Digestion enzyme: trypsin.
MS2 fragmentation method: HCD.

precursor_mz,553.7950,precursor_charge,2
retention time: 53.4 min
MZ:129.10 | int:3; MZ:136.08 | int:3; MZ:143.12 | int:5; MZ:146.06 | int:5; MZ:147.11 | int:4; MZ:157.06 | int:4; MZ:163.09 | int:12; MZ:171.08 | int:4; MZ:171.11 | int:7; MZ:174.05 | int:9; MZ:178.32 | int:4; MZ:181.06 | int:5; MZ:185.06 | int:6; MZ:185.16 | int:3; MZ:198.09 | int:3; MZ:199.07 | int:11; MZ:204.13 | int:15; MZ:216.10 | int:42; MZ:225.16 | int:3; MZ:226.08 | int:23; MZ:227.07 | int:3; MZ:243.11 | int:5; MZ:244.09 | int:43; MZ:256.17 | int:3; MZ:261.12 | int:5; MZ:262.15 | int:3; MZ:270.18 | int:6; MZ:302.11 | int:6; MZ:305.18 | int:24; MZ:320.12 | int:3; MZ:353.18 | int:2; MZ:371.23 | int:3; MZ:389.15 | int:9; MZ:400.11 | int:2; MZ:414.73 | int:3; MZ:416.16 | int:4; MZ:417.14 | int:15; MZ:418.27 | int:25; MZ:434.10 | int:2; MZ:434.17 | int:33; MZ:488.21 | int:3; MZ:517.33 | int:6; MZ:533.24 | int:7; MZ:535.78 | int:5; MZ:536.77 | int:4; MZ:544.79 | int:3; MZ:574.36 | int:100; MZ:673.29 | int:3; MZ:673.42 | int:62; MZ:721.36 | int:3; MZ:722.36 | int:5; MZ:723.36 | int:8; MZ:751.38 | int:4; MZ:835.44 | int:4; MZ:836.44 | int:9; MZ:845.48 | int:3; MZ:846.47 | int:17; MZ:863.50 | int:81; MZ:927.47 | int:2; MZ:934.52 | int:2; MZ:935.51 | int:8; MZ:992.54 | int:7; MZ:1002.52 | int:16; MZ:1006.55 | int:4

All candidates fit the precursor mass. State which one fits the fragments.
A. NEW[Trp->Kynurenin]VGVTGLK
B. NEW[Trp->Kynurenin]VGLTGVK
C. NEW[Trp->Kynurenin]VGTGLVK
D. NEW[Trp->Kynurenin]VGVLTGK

It is D, NEW[Trp->Kynurenin]VGVLTGK. b and y ion matches: 10 for A, 9 for B, 9 for C and 12 for D.

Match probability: 0.90
Peak labels: 574.36: y6; 863.50: y8; 673.42: y7; 244.09: b2; 216.10: a2; 434.17: b3; 418.27: y4; 305.18: y3; 226.08: b2-H2O; 846.47: y8-NH3; 204.13: y2; 417.14: b3-NH3; 533.24: b4; 992.54: y9; 517.33: y5; 270.18: internal GVL; 302.11: internal EW[Trp->Kynurenin]-H2O; 147.11: y1; 416.16: b3-H2O; 845.48: y8-H2O; 227.07: b2-NH3; 371.23: internal GVLT; 256.17: internal VGV; 129.10: y1-H2O; 320.12: internal EW[Trp->Kynurenin]; 544.79: precursor-H2O++